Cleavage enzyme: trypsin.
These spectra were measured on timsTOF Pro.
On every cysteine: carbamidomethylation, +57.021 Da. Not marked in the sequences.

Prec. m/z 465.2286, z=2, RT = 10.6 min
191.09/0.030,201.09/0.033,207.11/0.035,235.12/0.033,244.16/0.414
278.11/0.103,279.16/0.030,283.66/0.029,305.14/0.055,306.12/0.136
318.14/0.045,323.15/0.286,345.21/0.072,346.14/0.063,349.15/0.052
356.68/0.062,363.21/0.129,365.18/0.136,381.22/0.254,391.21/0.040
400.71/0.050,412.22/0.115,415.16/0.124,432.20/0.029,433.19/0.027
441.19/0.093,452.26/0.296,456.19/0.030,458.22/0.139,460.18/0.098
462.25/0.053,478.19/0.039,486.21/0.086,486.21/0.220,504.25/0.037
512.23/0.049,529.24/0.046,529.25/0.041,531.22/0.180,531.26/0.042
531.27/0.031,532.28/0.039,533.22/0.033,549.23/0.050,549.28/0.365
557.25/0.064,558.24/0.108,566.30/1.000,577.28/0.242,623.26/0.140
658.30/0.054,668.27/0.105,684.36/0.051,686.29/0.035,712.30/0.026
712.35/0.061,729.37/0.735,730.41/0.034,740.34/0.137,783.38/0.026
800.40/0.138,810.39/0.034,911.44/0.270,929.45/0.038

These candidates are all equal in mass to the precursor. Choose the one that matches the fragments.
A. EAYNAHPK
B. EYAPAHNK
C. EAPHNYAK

A
In terms of matched b and y ions, the counts are 13 for A, 4 for B and 6 for C.

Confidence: confident, 99%
Assignments:
201.09: b2
235.12: int. HP
244.16: y2
278.11: int. YN
283.66: y5^2+
323.15: int. NAH
346.14: b3-H2O
349.15: int. AYN
356.68: y6-NH3^2+
363.21: y3-H2O
365.18: y6^2+
381.22: y3
400.71: y7^2+
452.26: y4
460.18: b4-H2O
478.19: b4
486.21: int. YNAH
531.22: b5-H2O
549.23: b5
549.28: y5-NH3
566.30: y5
668.27: b6-H2O
686.29: b6
712.35: y6-NH3
729.37: y6
783.38: y7-NH3
800.40: y7